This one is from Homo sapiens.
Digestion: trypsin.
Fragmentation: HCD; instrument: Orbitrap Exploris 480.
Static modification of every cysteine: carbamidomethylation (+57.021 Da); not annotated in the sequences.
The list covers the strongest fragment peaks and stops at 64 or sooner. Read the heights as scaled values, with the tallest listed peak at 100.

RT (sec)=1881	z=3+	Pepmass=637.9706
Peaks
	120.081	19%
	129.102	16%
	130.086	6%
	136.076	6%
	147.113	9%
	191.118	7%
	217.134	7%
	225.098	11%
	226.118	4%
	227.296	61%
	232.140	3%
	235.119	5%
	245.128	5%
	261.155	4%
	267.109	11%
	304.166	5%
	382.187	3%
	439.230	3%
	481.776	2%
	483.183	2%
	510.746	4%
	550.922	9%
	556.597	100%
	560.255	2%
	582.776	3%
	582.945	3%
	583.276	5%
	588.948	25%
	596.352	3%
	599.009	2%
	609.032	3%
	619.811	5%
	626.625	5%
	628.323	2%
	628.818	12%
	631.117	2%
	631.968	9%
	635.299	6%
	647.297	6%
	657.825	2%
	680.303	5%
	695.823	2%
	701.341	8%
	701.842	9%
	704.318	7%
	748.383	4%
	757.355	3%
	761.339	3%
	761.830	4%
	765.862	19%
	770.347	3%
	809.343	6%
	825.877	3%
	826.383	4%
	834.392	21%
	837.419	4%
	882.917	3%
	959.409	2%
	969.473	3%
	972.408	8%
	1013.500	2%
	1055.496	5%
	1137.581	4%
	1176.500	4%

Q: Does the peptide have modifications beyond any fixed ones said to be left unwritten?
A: No, none to report.

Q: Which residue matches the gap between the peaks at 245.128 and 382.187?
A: For a gap of 137.059, the match is histidine (H), with residue mass 137.059.

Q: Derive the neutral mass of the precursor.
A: With 1.00728 as the proton mass, (m/z − 1.00728) × 3 = 1910.890 Da.

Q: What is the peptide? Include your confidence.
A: FPHESELPREWENNK 99%

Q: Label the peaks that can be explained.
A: 120.081 imm(F); 129.102 y1-H2O; 130.086 y1-NH3; 147.113 y1; 217.134 a2; 245.128 b2; 261.155 y2; 382.187 b3; 483.183 internal HESE; 556.597 y13^3; 588.948 y14^3; 631.968 parent-H2O^3; 657.825 y10^2; 701.341 y11^2; 701.842 y11^2 iso1; 757.355 y12-NH3^2; 765.862 y12^2; 825.877 y13-NH3^2; 826.383 b13^2; 834.392 y13^2; 882.917 y14^2; 1055.496 y8-NH3